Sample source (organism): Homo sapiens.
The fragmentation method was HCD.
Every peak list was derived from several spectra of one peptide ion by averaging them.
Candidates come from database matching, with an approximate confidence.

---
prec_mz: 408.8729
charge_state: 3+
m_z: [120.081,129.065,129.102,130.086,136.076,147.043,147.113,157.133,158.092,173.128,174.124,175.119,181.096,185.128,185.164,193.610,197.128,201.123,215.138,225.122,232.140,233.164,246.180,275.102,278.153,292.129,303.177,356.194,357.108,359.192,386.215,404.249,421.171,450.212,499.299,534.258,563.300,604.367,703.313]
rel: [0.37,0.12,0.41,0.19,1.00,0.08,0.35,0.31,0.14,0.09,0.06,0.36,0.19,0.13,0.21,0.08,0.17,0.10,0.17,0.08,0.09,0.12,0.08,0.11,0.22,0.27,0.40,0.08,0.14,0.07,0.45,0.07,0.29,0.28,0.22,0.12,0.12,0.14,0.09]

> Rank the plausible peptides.
YQELQIM(ox)AGR
Match probability: 0.99
Lower-ranked matches: nothing close

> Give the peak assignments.
136.08 is Imm-Y | 158.09 is y1-NH3 | 175.12 is y1 | 232.14 is y2 | 275.10 is b2-NH3 | 292.13 is b2 | 303.18 is y3 | 386.22 is y4-CH4SO | 421.17 is b3 | 450.21 is y4 | 499.30 is y5-CH4SO | 534.26 is b4 | 563.30 is y5

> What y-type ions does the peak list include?
y1, y2, y3, y4 and y5.

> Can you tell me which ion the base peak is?
For m/z 136.076, the assignment is Imm-Y: the immonium ion of tyrosine.

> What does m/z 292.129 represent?
It is b2 at m/z 292.129: the first 2 residues (YQ), charge 1+.